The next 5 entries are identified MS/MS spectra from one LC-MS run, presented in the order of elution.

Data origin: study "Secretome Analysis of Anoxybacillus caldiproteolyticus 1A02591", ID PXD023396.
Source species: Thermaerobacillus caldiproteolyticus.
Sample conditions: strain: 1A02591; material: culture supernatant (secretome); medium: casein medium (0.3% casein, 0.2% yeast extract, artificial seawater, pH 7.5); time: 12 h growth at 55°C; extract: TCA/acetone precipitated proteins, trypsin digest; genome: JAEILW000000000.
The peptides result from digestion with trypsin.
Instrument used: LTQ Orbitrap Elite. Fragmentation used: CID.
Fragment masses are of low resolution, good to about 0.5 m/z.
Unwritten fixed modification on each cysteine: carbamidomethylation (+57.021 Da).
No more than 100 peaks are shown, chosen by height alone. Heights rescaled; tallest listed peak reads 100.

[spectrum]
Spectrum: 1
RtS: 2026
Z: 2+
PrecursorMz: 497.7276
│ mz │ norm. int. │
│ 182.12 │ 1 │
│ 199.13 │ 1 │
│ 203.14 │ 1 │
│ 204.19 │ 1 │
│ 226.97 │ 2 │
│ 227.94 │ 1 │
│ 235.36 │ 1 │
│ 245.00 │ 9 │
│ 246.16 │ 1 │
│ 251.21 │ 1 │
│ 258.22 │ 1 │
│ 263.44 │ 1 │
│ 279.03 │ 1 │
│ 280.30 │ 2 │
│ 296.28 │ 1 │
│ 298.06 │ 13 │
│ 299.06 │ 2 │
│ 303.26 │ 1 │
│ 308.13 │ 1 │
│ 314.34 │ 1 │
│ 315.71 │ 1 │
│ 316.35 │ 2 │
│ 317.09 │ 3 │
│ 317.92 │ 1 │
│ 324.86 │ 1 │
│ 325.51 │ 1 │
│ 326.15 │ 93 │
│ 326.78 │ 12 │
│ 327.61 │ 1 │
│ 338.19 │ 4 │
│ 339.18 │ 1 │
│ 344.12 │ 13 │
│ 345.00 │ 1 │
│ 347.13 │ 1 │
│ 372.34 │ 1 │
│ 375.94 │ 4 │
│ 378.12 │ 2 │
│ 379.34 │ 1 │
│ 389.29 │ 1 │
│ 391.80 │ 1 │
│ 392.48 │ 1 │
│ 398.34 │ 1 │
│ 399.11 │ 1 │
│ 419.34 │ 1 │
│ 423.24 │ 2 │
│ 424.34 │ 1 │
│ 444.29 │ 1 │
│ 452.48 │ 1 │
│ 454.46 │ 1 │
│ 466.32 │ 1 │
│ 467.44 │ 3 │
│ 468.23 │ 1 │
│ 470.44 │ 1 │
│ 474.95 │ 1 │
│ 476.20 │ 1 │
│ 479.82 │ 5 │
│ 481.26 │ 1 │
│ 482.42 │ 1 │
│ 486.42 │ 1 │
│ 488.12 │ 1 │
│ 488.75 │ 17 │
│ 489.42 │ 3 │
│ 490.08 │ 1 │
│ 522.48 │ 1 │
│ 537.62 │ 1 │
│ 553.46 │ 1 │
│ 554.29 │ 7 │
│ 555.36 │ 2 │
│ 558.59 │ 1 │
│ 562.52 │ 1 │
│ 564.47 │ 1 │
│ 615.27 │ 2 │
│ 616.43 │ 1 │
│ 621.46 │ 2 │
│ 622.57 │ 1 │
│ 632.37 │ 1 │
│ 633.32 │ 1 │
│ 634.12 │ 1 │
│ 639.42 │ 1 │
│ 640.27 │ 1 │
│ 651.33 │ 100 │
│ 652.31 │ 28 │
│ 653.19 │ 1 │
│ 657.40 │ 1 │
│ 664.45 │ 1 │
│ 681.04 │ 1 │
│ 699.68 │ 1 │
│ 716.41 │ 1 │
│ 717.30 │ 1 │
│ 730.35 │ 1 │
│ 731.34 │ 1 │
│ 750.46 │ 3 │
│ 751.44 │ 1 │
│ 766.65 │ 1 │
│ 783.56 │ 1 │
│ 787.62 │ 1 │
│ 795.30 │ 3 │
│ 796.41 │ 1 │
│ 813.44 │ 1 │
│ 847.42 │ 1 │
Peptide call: EDVPSERY
Conf.: 99%
Other contenders: none
Modifications: none
Elemental formula: C42H63N11O17
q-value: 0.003
Source protein: Alpha-S1-casein (CSN1S1, P02662)
Location: 99-106
Specificity: one end was not made by the enzyme
Assigned peaks: 651.33 y5, 326.15 b3-H2O or y5++, 652.31 y5 isotope, 488.75 parent-H2O++, 344.12 b3, 245.00 b2, 554.29 y4, 375.94 y6++, 338.19 y2, 795.30 b7-H2O, 750.46 y6, 226.97 b2-H2O, 555.36 y4 isotope, 796.41 b7-H2O isotope, 751.44 y6 isotope

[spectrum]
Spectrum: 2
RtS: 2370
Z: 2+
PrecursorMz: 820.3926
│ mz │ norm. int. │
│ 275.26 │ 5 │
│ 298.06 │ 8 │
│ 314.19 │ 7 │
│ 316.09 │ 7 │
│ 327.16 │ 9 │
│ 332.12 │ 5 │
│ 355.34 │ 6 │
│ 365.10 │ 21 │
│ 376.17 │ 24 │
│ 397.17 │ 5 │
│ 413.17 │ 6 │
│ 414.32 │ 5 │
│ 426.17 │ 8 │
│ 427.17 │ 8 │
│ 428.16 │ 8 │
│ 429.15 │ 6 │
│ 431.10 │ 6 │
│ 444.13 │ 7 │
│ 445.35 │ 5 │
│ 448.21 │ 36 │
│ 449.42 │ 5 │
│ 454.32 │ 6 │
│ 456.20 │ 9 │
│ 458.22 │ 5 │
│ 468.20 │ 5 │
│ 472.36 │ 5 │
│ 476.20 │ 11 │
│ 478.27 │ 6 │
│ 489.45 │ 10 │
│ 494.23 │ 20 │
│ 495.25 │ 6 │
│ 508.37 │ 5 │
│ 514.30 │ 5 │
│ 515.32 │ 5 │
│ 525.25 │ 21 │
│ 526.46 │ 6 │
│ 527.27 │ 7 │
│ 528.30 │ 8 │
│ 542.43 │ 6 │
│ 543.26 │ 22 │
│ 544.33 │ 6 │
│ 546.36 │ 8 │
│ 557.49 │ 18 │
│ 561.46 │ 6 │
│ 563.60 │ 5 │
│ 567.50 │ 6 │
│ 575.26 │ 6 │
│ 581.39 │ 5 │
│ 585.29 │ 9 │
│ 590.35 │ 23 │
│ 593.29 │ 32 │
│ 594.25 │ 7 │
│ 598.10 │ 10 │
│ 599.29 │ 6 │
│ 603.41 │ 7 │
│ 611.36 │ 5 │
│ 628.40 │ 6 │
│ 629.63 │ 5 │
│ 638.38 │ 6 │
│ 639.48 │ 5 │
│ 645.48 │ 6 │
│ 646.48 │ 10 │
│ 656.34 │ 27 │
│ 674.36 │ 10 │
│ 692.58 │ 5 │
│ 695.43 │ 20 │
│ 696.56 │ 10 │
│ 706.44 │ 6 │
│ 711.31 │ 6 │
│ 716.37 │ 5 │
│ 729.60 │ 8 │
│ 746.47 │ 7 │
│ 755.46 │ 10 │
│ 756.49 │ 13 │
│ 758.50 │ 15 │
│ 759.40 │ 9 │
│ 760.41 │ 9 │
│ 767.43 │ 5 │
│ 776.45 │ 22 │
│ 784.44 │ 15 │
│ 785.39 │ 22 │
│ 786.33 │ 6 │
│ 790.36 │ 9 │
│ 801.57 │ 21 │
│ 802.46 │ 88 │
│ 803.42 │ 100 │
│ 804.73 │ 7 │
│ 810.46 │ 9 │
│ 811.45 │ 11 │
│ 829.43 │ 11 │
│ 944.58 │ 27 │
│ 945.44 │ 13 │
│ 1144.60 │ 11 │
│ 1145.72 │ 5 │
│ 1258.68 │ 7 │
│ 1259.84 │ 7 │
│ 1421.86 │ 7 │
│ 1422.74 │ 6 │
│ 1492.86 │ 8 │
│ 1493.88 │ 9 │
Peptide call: AGNSDRLDDTVNYAK via the M+1 peak
Conf.: 99%
Other contenders: none
Modifications: none
Elemental formula: C67H107N21O27
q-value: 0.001
Source protein: 7,8-dihydroneopterin aldolase (HNR31_003549, A0A7W0C111)
Location: 48-62
Assigned peaks: 944.58 b9, 695.43 y6, 784.44 y14++, 945.44 b9 isotope, 1144.60 b11, 829.43 b8, 598.10 y10++, 646.48 y11-H2O++, 696.56 y6 isotope, 810.46 y7, 428.16 b5-NH3, 1258.68 b12, 1421.86 b13, 1259.84 b12 isotope, 1422.74 b13 isotope, 478.27 y4-NH3, 1145.72 b11 isotope

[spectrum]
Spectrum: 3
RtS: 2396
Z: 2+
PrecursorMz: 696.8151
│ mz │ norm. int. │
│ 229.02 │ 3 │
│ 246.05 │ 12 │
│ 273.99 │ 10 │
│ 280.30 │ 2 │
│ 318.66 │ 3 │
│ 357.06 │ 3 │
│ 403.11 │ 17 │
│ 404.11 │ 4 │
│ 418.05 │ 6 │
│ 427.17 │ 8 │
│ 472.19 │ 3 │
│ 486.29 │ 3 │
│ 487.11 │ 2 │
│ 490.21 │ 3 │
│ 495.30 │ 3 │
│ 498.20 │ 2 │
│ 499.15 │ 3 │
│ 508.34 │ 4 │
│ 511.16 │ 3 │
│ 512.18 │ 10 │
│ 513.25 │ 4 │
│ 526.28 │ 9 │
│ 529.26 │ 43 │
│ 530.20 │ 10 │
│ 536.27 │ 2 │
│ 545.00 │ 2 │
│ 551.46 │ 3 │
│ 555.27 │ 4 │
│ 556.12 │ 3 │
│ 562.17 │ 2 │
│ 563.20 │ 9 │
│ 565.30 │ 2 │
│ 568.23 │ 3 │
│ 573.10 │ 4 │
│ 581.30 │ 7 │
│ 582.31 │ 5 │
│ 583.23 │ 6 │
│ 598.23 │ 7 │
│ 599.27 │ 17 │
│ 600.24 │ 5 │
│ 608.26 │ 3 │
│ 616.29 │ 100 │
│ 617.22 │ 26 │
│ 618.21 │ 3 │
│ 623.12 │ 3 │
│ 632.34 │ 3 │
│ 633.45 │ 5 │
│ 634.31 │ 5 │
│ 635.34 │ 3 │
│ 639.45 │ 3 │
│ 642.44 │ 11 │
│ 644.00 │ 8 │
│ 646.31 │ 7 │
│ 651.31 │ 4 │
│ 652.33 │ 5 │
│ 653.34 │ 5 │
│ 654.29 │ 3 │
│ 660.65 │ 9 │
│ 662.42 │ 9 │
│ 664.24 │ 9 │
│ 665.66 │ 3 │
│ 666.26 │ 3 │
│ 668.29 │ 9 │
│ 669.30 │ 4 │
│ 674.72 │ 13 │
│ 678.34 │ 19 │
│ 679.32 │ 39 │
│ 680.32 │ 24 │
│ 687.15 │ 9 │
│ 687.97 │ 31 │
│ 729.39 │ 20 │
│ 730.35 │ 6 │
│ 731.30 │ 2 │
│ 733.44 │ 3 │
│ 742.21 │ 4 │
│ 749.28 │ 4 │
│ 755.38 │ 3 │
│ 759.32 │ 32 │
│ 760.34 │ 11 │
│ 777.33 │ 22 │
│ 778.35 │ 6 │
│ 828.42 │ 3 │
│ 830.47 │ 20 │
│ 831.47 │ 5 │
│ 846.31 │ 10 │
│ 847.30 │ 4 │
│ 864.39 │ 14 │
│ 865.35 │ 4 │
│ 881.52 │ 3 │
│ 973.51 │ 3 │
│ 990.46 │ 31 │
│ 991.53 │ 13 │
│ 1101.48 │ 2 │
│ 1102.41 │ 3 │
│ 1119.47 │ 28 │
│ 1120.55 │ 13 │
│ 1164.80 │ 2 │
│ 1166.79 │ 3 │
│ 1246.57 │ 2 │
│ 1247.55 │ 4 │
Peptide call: CLECTISPNGNK
Conf.: 99%
Other contenders: none
Modifications: only the fixed ones
Elemental formula: C55H93N17O21S2
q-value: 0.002
Source protein: Spore coat protein E (HNR31_003393, A0A7V9Z9J1)
Location: 114-125
Specificity: one end was not made by the enzyme
Assigned peaks: 616.29 y6, 529.26 y5, 759.32 b6-H2O, 990.46 y9, 687.97 parent-H2O++, 1119.47 y10, 617.22 y6 isotope, 777.33 b6, 729.39 y7, 830.47 y8, 403.11 b3, 599.27 y6-NH3, 864.39 b7, 1120.55 y10 isotope, 991.53 y9 isotope, 246.05 a2, 760.34 b6-H2O isotope, 273.99 b2, 846.31 b7-H2O, 512.18 y5-NH3, 530.20 y5 isotope, 664.24 b5, 563.20 b4, 646.31 b5-H2O, 598.23 y6-H2O, 778.35 b6 isotope, 730.35 y7 isotope, 831.47 y8 isotope, 600.24 y6-NH3 isotope, 865.35 b7 isotope, 404.11 b3 isotope, 749.28 a6, 513.25 y5-NH3 isotope, 847.30 b7-H2O isotope, 973.51 y9-NH3, 1101.48 y10-H2O, 1246.57 b11

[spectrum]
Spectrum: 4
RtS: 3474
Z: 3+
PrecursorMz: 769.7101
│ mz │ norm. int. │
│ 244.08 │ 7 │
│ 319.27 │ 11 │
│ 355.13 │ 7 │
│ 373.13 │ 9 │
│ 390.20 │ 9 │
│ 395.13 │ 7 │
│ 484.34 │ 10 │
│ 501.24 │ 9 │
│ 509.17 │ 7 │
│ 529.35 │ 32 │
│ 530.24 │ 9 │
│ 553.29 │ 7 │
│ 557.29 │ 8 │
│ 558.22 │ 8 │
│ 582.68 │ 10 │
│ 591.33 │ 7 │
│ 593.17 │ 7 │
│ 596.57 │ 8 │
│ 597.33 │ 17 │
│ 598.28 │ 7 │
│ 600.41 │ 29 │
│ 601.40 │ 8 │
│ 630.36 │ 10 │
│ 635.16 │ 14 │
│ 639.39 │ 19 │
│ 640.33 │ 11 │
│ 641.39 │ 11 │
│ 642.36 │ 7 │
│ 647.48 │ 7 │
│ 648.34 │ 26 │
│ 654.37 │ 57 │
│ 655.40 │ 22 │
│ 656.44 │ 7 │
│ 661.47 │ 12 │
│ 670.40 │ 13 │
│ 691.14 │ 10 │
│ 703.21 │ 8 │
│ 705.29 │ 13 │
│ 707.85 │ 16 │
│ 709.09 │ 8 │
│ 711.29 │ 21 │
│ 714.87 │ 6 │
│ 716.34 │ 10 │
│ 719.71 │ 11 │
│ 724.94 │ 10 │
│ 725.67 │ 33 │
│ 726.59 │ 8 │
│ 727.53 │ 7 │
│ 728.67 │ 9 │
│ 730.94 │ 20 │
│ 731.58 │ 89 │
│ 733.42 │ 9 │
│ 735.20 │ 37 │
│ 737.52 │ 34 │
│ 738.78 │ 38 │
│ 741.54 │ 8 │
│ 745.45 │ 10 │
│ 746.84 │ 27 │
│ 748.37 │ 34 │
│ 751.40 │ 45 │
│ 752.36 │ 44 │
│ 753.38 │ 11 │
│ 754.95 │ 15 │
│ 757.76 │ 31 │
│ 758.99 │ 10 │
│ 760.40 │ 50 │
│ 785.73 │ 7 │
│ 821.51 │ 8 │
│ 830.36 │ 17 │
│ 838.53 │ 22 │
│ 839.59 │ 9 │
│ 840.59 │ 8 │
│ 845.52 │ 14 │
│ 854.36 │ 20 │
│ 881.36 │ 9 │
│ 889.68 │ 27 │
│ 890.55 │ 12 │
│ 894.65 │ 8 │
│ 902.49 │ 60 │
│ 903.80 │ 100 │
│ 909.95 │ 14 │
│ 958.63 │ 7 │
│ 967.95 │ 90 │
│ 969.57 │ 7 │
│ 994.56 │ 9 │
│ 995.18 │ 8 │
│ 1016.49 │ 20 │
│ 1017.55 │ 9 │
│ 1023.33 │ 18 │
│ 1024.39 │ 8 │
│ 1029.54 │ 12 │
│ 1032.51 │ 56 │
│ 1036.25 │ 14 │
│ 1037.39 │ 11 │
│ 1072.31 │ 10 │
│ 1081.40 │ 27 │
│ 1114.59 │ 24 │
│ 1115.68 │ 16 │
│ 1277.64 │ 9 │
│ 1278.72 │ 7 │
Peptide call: DKEKFDEHYFETHAPITAK via the M+1 peak
Conf.: 99%
Other contenders: none
Modifications: none
Elemental formula: C105H152N26O33
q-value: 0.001
Source protein: Uncharacterized protein (TIGR02118 family) (HNR31_001944, A0A7W0C053)
Location: 13-31
Assigned peaks: 903.80 y15++, 967.95 y16++, 735.20 b11++, 737.52 y7, 529.35 y5, 600.41 y6, 889.68 b14++, 648.34 b5, 1114.59 y10, 838.53 y8, 854.36 b13++, 639.39 y11++, 1115.68 y10 isotope, 707.85 y12++, 670.40 b10++, 661.47 b10-H2O++, 1029.54 b8, 319.27 y3, 630.36 b5-H2O or y11-H2O++, 484.34 y9++ or b4-NH3, 994.56 b16++, 1277.64 y11, 501.24 b4, 839.59 y8 isotope, 373.13 b3, 530.24 y5 isotope, 601.40 y6 isotope, 894.65 y15-H2O++, 244.08 b2, 958.63 y16-H2O++, 1278.72 y11 isotope, 355.13 b3-H2O

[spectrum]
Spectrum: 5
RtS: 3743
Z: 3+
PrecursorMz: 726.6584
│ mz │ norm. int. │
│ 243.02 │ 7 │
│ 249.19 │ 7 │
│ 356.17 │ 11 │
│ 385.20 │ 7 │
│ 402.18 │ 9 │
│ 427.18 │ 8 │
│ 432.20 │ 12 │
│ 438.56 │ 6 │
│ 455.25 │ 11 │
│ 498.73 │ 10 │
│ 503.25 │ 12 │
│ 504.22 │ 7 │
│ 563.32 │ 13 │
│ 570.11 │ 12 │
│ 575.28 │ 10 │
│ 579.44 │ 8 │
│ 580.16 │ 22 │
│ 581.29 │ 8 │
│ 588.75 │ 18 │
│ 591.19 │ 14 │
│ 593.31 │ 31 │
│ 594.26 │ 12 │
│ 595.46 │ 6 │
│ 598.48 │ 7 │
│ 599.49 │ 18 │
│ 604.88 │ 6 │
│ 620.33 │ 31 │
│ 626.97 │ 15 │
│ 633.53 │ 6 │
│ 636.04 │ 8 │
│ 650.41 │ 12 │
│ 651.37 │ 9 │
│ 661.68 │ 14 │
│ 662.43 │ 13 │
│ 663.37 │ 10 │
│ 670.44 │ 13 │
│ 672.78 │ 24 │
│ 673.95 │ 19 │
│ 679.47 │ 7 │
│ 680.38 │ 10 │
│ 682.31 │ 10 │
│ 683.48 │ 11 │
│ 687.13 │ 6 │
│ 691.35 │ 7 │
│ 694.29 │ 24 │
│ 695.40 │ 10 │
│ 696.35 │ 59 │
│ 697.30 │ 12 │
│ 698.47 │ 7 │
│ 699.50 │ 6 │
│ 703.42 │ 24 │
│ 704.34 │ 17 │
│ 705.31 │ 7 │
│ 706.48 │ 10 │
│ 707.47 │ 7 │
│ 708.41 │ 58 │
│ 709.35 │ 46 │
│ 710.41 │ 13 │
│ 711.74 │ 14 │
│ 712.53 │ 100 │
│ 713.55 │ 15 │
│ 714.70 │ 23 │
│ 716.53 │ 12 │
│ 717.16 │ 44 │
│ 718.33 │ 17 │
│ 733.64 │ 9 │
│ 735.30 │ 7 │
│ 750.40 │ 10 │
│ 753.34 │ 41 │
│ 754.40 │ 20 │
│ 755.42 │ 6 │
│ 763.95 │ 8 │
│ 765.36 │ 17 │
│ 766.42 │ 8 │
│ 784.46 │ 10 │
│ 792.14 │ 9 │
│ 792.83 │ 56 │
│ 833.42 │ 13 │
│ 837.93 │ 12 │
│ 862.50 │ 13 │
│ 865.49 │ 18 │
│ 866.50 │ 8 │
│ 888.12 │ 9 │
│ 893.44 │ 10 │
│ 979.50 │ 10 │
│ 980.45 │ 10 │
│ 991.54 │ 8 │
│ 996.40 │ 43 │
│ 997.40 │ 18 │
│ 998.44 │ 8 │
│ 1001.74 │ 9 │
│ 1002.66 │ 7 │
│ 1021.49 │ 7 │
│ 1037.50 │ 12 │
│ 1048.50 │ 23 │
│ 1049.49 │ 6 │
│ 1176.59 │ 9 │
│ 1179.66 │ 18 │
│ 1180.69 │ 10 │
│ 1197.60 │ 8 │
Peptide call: EHNIVCPECGSQDFTNIR via the M+2 peak
Conf.: 99%
Other contenders: none
Modifications: only the fixed ones
Elemental formula: C89H138N28O32S2
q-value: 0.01
Source protein: Glycine--tRNA ligase (glyQS, A0A7V9Z5G5)
Location: 130-147
Assigned peaks: 712.53 y12++, 792.83 y13++, 753.34 b6, 593.31 b5, 754.40 b6 isotope, 599.49 y10++, 765.36 y6, 1037.50 y9, 594.26 b5 isotope, 650.41 y5, 503.25 y4, 575.28 b5-H2O, 893.44 y7, 706.48 b12++, 980.45 y8, 979.50 b8, 1001.74 b17++, 402.18 y3, 888.12 b15++, 1197.60 y10, 763.95 b13++, 766.42 y6 isotope, 249.19 b2-H2O, 735.30 b6-H2O, 385.20 y3-NH3